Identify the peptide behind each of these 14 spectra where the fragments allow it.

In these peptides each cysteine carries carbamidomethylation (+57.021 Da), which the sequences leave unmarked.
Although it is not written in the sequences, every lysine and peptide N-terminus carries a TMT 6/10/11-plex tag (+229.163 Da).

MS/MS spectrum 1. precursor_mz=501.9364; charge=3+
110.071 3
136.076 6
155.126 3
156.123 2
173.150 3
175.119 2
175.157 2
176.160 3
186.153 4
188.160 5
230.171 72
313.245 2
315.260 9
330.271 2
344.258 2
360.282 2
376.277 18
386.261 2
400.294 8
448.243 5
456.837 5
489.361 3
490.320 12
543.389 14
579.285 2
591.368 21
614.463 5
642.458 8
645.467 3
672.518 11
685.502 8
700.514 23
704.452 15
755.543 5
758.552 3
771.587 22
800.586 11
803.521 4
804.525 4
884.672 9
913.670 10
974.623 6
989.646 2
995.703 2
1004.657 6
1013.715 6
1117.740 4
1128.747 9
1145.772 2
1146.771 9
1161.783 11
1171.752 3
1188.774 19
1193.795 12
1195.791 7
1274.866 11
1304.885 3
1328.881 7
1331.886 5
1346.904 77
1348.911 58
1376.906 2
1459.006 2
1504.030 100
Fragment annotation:
immonium Y	136.076
cleaved tag	230.171
y1	376.277
b2	448.243
y2	489.361
b3	579.285
Peptide: AM[Oxidation]MYSGELK (confidence 65%); alternatively SMMYSGELK (confidence 25%)

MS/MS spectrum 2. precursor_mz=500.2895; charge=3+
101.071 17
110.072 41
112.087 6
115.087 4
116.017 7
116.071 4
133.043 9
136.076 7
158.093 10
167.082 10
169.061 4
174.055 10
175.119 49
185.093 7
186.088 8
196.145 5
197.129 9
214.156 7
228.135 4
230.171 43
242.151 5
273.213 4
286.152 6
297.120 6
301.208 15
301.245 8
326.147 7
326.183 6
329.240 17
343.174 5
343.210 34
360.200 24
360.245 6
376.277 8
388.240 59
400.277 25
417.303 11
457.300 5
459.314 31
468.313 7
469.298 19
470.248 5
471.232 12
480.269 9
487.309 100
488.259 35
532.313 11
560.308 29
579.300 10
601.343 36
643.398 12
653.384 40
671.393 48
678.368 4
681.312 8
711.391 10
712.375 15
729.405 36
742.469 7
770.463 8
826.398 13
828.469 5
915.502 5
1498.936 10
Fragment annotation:
immonium Q	101.071
immonium R-NH3	112.087
y1-NH3	158.093
int PS-H2O	167.082
y1	175.119
int PS	185.093
int QG	186.088
int VP	197.129
int QI-CO	214.156
int VQ	228.135
cleaved tag	230.171
int QI	242.151
a1	273.213
y2-NH3	286.152
b1	301.208
y3-NH3	343.174
y3	360.200
a2	360.245
b2	388.240
a3	459.314
b3-H2O	469.298
y4-H2O	470.248
y4-NH3	471.232
b3	487.309
y4	488.259
y5	601.343
a5	643.398
b5-H2O	653.384
b5	671.393
y6-NH3	712.375
y6	729.405
a6	742.469
b6	770.463
y7	828.469
y8	915.502
Peptide: ASVPSVQIQGQR (confidence 99%)

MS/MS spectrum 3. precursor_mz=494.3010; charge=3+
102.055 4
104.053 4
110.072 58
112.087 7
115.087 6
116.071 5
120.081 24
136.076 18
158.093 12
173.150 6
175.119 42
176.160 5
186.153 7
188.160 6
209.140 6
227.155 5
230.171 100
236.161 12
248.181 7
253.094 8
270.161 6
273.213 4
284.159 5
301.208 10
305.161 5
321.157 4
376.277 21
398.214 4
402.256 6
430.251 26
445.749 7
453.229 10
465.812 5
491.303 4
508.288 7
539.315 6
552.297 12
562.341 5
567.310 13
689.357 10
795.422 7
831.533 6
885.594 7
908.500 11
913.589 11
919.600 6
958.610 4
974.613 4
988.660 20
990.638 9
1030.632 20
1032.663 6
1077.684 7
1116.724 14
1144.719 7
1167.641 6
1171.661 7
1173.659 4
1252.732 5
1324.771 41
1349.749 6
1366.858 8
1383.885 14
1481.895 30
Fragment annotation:
immonium E	102.055
immonium R-NH3	112.087
immonium Y	136.076
y1-NH3	158.093
y1	175.119
cleaved tag	230.171
y2-NH3	321.157
y4	508.288
b6	1030.632
Peptide: GLKSEGLYR (confidence 90%)

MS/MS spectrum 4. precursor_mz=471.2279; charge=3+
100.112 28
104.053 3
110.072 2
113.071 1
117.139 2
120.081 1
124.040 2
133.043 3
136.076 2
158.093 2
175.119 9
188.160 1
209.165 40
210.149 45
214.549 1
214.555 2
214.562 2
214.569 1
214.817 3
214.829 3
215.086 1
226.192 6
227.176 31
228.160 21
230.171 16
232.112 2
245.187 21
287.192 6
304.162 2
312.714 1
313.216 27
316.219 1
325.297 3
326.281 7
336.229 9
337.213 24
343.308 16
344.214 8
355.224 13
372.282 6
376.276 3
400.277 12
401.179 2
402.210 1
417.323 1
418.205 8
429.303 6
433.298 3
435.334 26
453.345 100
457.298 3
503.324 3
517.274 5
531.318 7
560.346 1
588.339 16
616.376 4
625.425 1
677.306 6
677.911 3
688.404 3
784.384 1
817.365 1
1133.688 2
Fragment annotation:
immonium M	104.053
immonium C(cam)	133.043
y1-NH3	158.093
y1	175.119
cleaved tag	230.171
b1	287.192
y2	304.162
a2	372.282
b2	400.277
y3-NH3	401.179
y3	418.205
a3	503.324
y4	517.274
b3	531.318
a4	560.346
b4	588.339
y5	677.306
y7-CH4SO	817.365
Peptide: GLMGM[Oxidation]CVNER (confidence 90%)

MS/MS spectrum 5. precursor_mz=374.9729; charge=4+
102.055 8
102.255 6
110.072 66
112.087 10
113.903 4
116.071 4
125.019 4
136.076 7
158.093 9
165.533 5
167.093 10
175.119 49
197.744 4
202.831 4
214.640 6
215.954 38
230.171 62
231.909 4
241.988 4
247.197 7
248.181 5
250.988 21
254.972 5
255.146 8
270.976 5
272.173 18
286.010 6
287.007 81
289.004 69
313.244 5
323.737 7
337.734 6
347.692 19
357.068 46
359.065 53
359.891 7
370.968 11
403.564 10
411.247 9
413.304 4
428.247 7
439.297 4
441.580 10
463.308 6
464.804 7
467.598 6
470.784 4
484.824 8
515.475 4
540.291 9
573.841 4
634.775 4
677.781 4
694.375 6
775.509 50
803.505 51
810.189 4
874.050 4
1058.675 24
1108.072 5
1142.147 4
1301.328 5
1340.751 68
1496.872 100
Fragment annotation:
immonium E	102.055
immonium H	110.072
immonium R-NH3	112.087
y1-NH3	158.093
y1	175.119
y3++	214.640
cleaved tag	230.171
y2-NH3	255.146
y2	272.173
b2++	337.734
y5++	347.692
y3-NH3	411.247
b4++	470.784
y4-NH3	540.291
y5	694.375
a3	775.509
b3	803.505
parent	1496.872
Peptide: SKEHERPR (confidence 99%)

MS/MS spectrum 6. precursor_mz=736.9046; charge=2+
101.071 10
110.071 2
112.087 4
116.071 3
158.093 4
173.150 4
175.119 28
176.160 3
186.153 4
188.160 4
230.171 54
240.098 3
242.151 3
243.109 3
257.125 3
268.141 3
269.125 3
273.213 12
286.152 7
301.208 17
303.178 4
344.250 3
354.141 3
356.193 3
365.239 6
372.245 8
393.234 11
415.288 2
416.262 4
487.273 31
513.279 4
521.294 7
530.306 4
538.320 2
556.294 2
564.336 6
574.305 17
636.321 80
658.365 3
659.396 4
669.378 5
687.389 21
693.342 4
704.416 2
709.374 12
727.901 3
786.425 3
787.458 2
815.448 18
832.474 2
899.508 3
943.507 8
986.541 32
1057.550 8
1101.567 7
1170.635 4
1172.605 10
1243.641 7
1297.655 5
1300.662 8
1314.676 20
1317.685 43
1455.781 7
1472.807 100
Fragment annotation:
immonium Q	101.071
immonium R-NH3	112.087
y1-NH3	158.093
y1	175.119
cleaved tag	230.171
a1	273.213
y2-NH3	286.152
b1	301.208
y2	303.178
a2	344.250
int QNL	356.193
b2	372.245
y3	416.262
b3	487.273
y4-NH3	513.279
y4	530.306
b4-H2O	556.294
b4	574.305
y5	658.365
a5	659.396
b5-H2O	669.378
b5	687.389
parent-H2O++	727.901
y6	786.425
a6	787.458
b6	815.448
y7	899.508
b7	943.507
y8	986.541
b8	1057.550
y9	1101.567
b9	1170.635
y10	1172.605
parent	1472.807
Peptide: AADSLQQNLQR (confidence 99%)

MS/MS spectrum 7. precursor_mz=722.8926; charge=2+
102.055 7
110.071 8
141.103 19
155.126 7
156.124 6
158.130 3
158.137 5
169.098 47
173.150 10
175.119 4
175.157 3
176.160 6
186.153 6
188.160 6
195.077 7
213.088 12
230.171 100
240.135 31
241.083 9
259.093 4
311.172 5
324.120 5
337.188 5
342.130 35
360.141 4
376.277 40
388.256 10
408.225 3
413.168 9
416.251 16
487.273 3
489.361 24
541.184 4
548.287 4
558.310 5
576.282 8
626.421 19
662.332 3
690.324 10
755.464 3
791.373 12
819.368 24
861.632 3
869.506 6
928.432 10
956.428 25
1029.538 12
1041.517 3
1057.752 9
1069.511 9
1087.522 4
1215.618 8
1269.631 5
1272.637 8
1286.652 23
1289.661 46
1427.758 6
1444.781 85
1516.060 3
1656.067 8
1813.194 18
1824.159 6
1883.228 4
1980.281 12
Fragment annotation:
immonium E	102.055
immonium H	110.071
cleaved tag	230.171
y1	376.277
a1	388.256
b1	416.251
y2	489.361
int CNEH	541.184
a2	548.287
b2	576.282
y3	626.421
a3	662.332
b3	690.324
y4	755.464
a4	791.373
b4	819.368
y5	869.506
a5	928.432
b5	956.428
y6	1029.538
a6	1041.517
b6	1069.511
parent	1444.781
Peptide: WCNEHLK (confidence 99%)

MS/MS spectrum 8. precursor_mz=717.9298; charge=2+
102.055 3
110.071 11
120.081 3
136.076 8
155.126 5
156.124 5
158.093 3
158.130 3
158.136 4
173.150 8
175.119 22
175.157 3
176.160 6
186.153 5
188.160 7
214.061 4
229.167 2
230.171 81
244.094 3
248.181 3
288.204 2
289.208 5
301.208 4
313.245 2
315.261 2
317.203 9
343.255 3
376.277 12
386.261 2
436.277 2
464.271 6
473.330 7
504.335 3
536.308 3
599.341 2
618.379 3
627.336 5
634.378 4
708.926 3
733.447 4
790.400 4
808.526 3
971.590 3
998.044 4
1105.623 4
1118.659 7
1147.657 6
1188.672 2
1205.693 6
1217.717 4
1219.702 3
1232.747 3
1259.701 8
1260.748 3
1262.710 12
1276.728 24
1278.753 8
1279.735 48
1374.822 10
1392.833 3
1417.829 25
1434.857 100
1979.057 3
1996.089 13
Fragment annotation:
immonium F	120.081
immonium Y	136.076
y1-NH3	158.093
y1	175.119
cleaved tag	230.171
y2	288.204
a1	289.208
b1	317.203
a2	436.277
b2	464.271
a3	599.341
b3	627.336
parent-H2O++	708.926
b4	790.400
y4	808.526
y5	971.590
y6	1118.659
b5	1147.657
a6	1232.747
b6	1260.748
parent	1434.857
Peptide: SFYYKLR (confidence 99%)

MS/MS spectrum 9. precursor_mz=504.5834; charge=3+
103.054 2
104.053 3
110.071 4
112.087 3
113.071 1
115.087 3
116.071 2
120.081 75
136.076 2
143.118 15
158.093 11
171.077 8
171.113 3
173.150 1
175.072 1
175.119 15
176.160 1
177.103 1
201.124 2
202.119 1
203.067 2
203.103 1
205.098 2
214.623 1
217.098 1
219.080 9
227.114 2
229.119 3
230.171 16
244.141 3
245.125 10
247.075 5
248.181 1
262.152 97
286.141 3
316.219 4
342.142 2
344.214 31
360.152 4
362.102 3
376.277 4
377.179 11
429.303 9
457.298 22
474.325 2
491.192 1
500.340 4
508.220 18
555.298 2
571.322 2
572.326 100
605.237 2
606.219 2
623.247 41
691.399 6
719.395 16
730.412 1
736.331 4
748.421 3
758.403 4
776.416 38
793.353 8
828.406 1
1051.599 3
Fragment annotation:
immonium M	104.053
immonium R-NH3	112.087
immonium F	120.081
int GI-CO	143.118
y1-NH3	158.093
int GI	171.113
int DS-CO	175.072
y1	175.119
int FG-CO	177.103
int LD-CO	201.124
int DS	203.067
int FG	205.098
int DM-CO	219.080
int LD	229.119
cleaved tag	230.171
y2-H2O	244.141
y2-NH3	245.125
int DM	247.075
y2	262.152
int GID	286.141
a1	316.219
b1	344.214
y3-NH3	360.152
int DMD	362.102
y3	377.179
a2	429.303
b2	457.298
y4-NH3	491.192
y4	508.220
b3-NH3	555.298
b3	572.326
y5-H2O	605.237
y5-NH3	606.219
y5	623.247
a4	691.399
b4	719.395
y6	736.331
a5	748.421
b5-H2O	758.403
b5	776.416
y7	793.353
Peptide: NLDFGIDMDSR (confidence 99%)

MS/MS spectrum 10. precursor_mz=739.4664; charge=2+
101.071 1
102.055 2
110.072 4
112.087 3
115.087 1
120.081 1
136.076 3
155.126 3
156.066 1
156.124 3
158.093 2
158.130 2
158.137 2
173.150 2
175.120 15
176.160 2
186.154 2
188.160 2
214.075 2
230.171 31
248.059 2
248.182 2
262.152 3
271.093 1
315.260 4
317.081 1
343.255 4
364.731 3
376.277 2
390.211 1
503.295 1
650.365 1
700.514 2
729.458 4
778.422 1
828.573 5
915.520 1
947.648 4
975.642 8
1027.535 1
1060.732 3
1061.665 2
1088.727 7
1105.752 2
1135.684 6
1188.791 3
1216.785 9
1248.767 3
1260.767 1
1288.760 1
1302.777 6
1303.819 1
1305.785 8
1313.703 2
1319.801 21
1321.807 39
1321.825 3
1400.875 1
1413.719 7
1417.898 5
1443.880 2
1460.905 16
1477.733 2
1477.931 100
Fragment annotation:
immonium Q	101.071
immonium R-NH3	112.087
immonium F	120.081
y1-NH3	158.093
y1	175.120
cleaved tag	230.171
y2	262.152
a1	315.260
b1	343.255
y3	390.211
y4	503.295
y5	650.365
b2	700.514
y6	778.422
b3	828.573
a4	947.648
b4	975.642
a5	1060.732
b5	1088.727
y7	1135.684
a6	1188.791
b6	1216.785
b7	1303.819
parent	1477.931
Peptide: IKQFLQSR (confidence 99%)

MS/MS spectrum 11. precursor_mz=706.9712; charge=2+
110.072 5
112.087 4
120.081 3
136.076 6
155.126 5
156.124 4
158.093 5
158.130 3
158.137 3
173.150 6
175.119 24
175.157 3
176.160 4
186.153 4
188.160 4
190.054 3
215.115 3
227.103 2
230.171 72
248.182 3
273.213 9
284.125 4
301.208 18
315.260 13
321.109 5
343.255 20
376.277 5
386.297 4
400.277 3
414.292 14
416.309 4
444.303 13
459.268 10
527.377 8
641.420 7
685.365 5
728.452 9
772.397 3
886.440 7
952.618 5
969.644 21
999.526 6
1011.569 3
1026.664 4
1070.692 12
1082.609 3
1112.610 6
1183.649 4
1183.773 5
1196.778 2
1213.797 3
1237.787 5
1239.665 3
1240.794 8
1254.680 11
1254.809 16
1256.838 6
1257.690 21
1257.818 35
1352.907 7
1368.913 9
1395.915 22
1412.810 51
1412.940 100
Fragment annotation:
immonium R-NH3	112.087
y1-NH3	158.093
y1	175.119
cleaved tag	230.171
a1	315.260
b1	343.255
a2	416.309
b2	444.303
y6-NH3	952.618
y6	969.644
y7	1070.692
parent	1412.940
Peptide: LTPILKNR (confidence 90%)

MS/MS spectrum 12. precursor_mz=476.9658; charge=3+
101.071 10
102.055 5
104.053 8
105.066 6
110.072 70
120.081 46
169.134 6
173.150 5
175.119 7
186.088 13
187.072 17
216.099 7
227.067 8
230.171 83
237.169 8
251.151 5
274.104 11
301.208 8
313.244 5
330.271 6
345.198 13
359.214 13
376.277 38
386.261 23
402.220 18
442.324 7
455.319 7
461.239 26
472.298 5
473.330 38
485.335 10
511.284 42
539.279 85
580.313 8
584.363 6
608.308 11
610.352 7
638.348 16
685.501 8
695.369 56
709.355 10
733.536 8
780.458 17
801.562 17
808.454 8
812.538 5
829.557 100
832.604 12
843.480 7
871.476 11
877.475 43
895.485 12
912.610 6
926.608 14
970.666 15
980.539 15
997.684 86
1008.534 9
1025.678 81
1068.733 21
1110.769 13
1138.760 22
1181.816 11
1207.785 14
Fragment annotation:
immonium Q	101.071
immonium E	102.055
y2-H2O	186.088
y2-NH3	187.072
cleaved tag	230.171
y3-NH3	274.104
b1	359.214
b2	472.298
a3	801.562
b3	829.557
b4	926.608
a5	997.684
b5	1025.678
a6	1110.769
b6	1138.760
b7-H2O	1207.785
Peptide: ELKPVLSQG (confidence 98%)

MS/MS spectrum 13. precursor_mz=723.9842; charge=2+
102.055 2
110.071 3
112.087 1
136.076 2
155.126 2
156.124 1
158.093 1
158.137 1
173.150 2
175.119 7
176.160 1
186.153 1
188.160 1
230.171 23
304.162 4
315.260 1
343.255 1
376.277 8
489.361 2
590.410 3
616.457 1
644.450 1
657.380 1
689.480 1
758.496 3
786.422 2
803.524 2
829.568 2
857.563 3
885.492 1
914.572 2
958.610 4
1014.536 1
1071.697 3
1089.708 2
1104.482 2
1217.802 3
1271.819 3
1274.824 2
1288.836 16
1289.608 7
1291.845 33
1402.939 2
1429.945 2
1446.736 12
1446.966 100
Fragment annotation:
cleaved tag	230.171
y1	376.277
y2	489.361
y3	590.410
a2	616.457
b2	644.450
y4	689.480
b3	758.496
y5	803.524
a4	829.568
b4	857.563
b5	958.610
b6	1071.697
parent	1446.966
Peptide: GKNVTLK (confidence 90%)

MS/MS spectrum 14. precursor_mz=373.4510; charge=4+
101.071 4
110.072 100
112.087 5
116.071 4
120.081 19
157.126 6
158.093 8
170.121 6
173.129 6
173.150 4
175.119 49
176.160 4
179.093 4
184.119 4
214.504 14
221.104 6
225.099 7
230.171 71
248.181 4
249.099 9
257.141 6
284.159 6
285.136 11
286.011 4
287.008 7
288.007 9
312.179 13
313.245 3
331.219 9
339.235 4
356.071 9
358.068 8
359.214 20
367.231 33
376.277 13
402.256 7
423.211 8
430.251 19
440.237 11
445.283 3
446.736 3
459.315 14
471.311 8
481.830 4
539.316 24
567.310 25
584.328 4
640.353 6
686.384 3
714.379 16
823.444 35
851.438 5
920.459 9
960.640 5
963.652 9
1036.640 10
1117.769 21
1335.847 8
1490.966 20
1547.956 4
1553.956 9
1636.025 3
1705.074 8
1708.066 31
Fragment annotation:
immonium Q	101.071
immonium H	110.072
immonium R-NH3	112.087
immonium F	120.081
y1-NH3	158.093
y1	175.119
int HS	225.099
cleaved tag	230.171
int HF-CO	257.141
b3++	284.159
int HF	285.136
y2	312.179
a1	331.219
b1	359.214
a2	402.256
y3-NH3	423.211
b2	430.251
y3	440.237
a3	539.316
b3	567.310
y5	640.353
a4	686.384
b4	714.379
a5	823.444
b5	851.438
b6-H2O	920.459
Peptide: EAHFHSLQHR (confidence 99%)

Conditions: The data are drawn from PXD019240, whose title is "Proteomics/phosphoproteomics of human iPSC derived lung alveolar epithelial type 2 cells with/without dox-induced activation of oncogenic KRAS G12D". Sample organism: Homo sapiens. The proteins were cleaved with trypsin. Spectra were acquired on Q Exactive HF-X. Fragments with a clear isotope pattern were recalculated as singly charged ions.